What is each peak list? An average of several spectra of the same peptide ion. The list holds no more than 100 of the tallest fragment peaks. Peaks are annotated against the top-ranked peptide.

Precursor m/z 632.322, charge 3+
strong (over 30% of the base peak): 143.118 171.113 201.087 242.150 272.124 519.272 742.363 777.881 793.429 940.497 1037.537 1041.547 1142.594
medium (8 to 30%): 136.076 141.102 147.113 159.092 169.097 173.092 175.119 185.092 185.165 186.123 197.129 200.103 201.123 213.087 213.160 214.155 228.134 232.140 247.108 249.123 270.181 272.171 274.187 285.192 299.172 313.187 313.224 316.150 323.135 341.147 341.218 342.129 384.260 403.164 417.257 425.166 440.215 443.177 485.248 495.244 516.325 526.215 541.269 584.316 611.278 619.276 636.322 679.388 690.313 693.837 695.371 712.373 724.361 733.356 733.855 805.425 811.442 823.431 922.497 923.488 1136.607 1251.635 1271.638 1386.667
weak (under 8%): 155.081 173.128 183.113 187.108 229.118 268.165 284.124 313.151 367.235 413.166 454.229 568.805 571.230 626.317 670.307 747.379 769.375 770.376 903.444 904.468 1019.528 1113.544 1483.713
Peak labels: {"a2": 143.118, "y1": 147.113, "b2": 171.113, "y2-H2O": 186.123, "y2-NH3": 187.108, "internal SLD": 316.150, "internal PEN-H2O": 323.135, "internal PEN": 341.147, "internal VPEN": 440.215, "internal PENI": 454.229, "y4": 485.248, "y9²⁺": 519.272, "y10²⁺": 568.805, "y5": 584.316, "y11²⁺": 626.317, "y6-H2O": 679.388, "y7-H2O": 793.429, "y7": 811.442, "y9-H2O": 1019.528, "y9": 1037.537, "y10": 1136.607, "y11": 1251.635}
Best candidate: GIEGSSLDVPENIVHS[+57.0215]GK
Estimated confidence: confident, 99%
Mods: carbamidomethylation on S16
Protein: Nucleotide-binding protein YajQ (yajQ, P0A8E7)
Position in protein: 73-90
Residues whose order the peaks leave open: G1-I2, E3-L7, P10-E11, N12-I13, H15-G17

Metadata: Taxon: Escherichia coli. Fragmentation was carried out by HCD.